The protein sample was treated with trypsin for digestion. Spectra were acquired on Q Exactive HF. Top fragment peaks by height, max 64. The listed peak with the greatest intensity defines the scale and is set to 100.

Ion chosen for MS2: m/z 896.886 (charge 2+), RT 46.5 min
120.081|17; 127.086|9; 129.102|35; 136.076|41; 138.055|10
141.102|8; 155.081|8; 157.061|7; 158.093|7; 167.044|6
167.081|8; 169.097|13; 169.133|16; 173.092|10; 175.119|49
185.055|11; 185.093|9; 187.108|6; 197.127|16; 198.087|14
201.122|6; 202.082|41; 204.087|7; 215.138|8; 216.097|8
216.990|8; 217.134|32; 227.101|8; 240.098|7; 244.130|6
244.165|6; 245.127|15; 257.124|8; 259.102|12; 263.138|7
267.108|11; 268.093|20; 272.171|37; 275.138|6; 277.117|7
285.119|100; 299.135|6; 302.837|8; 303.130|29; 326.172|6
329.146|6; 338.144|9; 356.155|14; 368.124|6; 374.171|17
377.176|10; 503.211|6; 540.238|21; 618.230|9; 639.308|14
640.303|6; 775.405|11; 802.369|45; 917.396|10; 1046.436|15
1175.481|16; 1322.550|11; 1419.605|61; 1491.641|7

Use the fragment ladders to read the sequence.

Precursor record: m/z 896.886 | charge 2+ | neutral mass 1791.757 Da.

The y ions, taken from the C-terminus, build up from water plus a proton (19.018):
y1 175.119: +156.101 = R
y3 377.176: +202.057 = possibly D + S (order not shown)
y4 540.238: +163.062 = Y
y5 639.308: +99.070 = V
y6 802.369: +163.061 = Y
y7 917.396: +115.027 = D
y8 1046.436: +129.040 = E
y9 1175.481: +129.045 = E
y10 1322.550: +147.069 = F
y11 1419.605: +97.055 = P
Difference between MH+ and the last y ion: 373.16 = an unread stretch

b series | from N-terminus | start H+ (1.007):
b2 202.082: +201.075 = possibly N + S (order not shown)
b3 303.130: +101.048 = T
b4 374.171: +71.041 = A

Result: <gap 201.075>TAPFEEDYVY<gap 202.057>R, incomplete where a mass is shown.

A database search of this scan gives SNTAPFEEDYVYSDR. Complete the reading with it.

201.075 Da is SN, whose residues add up to 201.075.
202.057 Da is SD, whose residues add up to 202.059.
The peptide's calculated mass is 1791.759 Da.

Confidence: 0.99
Annotated peaks: 120.081 (Imm-F), 136.076 (Imm-Y), 141.102 (int. AP-CO), 155.081 (int. TA-H2O), 158.093 (y1-NH3), 169.097 (int. AP), 173.092 (int. TA), 175.119 (y1), 185.055 (b2-NH3), 198.087 (int. NT-H2O), 202.082 (b2), 216.097 (int. NT), 217.134 (int. PF-CO), 245.127 (int. PF), 263.138 (int. YV), 275.138 (a3), 277.117 (int. FE), 285.119 (b3-H2O), 303.130 (b3), 356.155 (b4-H2O), 374.171 (b4), 377.176 (y3), 503.211 (int. PFEE), 540.238 (y4), 639.308 (y5), 802.369 (y6), 917.396 (y7), 1046.436 (y8), 1175.481 (y9), 1322.550 (y10), 1419.605 (y11)